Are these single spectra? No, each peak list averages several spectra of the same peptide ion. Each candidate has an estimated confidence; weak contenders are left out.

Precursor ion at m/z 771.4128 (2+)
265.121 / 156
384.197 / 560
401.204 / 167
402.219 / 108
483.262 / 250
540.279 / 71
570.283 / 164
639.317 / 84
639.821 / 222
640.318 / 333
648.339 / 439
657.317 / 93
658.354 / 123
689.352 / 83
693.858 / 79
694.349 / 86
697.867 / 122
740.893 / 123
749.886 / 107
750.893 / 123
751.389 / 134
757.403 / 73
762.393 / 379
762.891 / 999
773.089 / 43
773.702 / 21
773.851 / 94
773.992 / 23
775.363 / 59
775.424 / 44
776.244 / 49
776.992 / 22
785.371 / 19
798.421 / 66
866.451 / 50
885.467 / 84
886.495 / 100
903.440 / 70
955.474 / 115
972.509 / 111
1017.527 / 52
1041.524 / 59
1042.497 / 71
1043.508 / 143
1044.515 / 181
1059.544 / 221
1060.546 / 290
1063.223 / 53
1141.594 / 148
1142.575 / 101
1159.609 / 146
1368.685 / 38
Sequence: FVHVSSAGVTRPER (prob. 0.99)
Modified residues: none; Chemical formula: C67H108N22O20; Order taken from the database: A7-G8, T10-R11, P12-R14
Marked peaks: 762.891 is precursor-NH3^2+, 384.197 is b3, 648.339 is y12^2+, 762.393 is precursor-H2O^2+, 640.318 is y5-H2O, 1060.546 is y10 13C, 483.262 is b4, 639.821 is y12-NH3^2+, 1059.544 is y10, 401.204 is y3, 570.283 is b5, 1141.594 is b11, 658.354 is y5, 697.867 is y13^2+, 955.474 is y9-NH3, 972.509 is y9, 657.317 is b6, 639.317 is b6-H2O, 885.467 is y8, 689.352 is y13-NH3^2+, 757.403 is y6, 540.279 is y4-NH3, 1042.497 is y10-NH3, 1041.524 is y10-H2O, 866.451 is b9-H2O, 785.371 is b8

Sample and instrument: Derived from Zea mays. Fragmentation | CID.